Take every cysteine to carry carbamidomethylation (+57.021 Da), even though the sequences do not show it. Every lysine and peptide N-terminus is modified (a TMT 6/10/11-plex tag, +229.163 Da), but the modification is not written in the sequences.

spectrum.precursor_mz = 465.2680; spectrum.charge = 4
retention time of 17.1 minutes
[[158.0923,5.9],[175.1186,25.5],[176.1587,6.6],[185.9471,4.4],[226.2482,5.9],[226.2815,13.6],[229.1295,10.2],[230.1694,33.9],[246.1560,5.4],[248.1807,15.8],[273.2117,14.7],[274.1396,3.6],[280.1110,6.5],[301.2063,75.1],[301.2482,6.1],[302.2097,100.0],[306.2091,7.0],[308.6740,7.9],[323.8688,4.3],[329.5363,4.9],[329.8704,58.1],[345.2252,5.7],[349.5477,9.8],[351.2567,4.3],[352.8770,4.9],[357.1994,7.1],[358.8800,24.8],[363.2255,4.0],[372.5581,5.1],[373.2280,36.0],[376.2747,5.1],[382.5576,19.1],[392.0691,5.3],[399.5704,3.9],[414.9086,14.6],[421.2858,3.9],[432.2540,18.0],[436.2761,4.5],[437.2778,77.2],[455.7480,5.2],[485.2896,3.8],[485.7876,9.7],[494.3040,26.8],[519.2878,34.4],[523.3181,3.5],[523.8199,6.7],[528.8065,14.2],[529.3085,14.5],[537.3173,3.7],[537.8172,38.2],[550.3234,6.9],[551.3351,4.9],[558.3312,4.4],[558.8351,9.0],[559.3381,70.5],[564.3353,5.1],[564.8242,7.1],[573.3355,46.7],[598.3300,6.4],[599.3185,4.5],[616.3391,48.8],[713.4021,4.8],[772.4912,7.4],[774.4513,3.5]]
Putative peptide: KREDSAPPSSVAR
ID confidence: high, 99%
Modified residues: only the fixed ones
Calculated mass: 1857.0474 Da
Mass error: -2.4 ppm
Share of listed intensity explained: 48%
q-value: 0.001
Organism: Homo sapiens
Stretches of unproven order: K1-D4
Explained peaks:
158.0923,y1-NH3
175.1186,y1
229.1295,y2-NH3
230.1694,intact tag
246.1560,y2
274.1396,int(SSV)
308.6740,y6^2
329.8704,b4^3
345.2252,y3
357.1994,y7^2
358.8800,b5^3
382.5576,b6^3
414.9086,b7^3
432.2540,y4
485.2896,b4-H2O^2
485.7876,b4-NH3^2
494.3040,b4^2
519.2878,y5
528.8065,b5-H2O^2
529.3085,b5-NH3^2
537.8172,b5^2
564.3353,b6-H2O^2
564.8242,b6-NH3^2
573.3355,b6^2
598.3300,y6-H2O
599.3185,y6-NH3
616.3391,y6
713.4021,y7

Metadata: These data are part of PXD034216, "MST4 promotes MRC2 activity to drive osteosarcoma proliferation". The analysed material came from Homo sapiens. Recorded for this sample: strain: SaOS-2; material: osteosarcoma cells; tmt mix: MST4 overexpression and empty vector control, three replicates each. Protein cleavage by trypsin. Note that the data were acquired on Orbitrap Fusion with HCD fragmentation.